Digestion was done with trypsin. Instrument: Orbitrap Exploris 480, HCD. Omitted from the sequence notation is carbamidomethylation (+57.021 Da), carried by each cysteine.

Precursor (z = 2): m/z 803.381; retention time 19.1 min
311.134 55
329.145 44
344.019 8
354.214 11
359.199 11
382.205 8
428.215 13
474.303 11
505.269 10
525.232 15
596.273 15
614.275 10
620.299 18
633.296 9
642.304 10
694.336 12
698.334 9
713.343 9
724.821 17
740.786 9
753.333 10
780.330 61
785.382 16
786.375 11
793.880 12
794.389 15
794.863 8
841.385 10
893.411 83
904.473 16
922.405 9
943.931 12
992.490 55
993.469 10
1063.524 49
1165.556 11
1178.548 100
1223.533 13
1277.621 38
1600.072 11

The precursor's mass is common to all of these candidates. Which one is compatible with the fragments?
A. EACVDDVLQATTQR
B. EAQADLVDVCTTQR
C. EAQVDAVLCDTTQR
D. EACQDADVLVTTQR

EAQVDAVLCDTTQR, option C. Series b and y, matched ions: 1 for A, 3 for B, 12 for C and 1 for D.

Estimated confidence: firm, 99%
Explained peaks:
ion	m/z
y10	1178.55
y7	893.41
y6	780.33
y8	992.49
b3-H2O	311.13
y9	1063.52
b3	329.15
y11	1277.62
y5	620.30
b6-H2O	596.27
b5-H2O	525.23
prec-H2O^2+	794.39
b4	428.22
y12-H2O^2+	694.34
b6	614.28
y4	505.27
b7	713.34
prec-NH3^2+	794.86